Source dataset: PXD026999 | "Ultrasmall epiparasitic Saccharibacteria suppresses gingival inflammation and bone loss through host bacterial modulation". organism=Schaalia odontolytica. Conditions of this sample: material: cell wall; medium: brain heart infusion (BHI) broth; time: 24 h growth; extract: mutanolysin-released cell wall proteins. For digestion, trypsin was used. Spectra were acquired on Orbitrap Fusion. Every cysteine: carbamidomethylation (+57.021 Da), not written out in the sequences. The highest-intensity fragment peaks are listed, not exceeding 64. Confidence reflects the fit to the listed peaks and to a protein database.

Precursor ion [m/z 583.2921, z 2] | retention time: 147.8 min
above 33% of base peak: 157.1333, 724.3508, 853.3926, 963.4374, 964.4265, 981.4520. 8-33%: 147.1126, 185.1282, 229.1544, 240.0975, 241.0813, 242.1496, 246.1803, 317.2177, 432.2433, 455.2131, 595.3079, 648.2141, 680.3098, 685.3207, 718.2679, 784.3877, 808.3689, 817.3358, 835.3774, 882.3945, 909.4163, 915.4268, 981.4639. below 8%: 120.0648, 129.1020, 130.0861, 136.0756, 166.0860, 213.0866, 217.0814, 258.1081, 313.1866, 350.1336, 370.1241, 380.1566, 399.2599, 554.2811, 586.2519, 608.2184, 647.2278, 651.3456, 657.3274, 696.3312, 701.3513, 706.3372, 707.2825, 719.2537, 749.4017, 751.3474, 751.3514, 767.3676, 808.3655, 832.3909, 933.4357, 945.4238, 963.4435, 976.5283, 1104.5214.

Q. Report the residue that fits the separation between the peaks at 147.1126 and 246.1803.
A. Delta = 99.0677; match: valine (V) (residue mass 99.0684).

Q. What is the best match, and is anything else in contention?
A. ALQEEYDAVK [firm]

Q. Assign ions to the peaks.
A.
- y1, 147.1126
- y2, 246.1803
- y3, 317.2177
- y4, 432.2433
- y5, 595.3079
- y6, 724.3508
- y7, 853.3926
- y8, 981.4520
- b2, 185.1282
- b3, 313.1866
- y1-H2O, 129.1020
- y1-NH3, 130.0861
- y2-NH3, 229.1544
- y6-H2O, 706.3372
- y7-H2O, 835.3774
- y8-H2O, 963.4435
- y8-NH3, 964.4265
- a2, 157.1333
- QE-H2O internal, 240.0975
- LQ internal, 242.1496
- QE internal, 258.1081
- YDA internal, 350.1336
- immonium Y, 136.0756

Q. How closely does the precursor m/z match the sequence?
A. theoretical_mz=583.2904; error=+2.9 ppm.

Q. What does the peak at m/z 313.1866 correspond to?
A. m/z 313.1866 is identified as b3, representing the first 3 residues (ALQ), charge 1+.

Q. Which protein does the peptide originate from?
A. Malate dehydrogenase (mdh, A0A0V8RY54), residues 314 to 323.

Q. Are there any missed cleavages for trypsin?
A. No missed sites.